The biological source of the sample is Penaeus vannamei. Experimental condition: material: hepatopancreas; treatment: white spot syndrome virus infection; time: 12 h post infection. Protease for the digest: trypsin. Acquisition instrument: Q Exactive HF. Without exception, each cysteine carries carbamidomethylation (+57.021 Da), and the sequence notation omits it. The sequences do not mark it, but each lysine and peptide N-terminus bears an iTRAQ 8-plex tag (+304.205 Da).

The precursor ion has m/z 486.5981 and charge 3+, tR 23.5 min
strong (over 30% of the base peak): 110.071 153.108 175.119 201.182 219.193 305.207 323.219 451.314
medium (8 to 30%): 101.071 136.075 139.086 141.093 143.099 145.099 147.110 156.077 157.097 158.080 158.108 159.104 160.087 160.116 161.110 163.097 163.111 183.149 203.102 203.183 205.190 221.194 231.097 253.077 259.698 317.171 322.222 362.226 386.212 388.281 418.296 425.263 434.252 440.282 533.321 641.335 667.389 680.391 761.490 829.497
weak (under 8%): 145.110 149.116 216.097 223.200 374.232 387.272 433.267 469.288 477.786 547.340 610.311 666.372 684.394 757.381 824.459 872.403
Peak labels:
110.07 imm H
175.12 y1
641.34 y6
386.21 y3
533.32 b2
434.25 b1
680.39 b3
Candidate: EVFHPASNPR (prob. 0.95)
PTMs: only the fixed ones
Theoretical neutral mass: 1456.7730 Da
Precursor mass error: -0.3 ppm
Explained intensity: 22%
Backbone bonds with an ion: 6 of 9
Observed mass: 1456.772 Da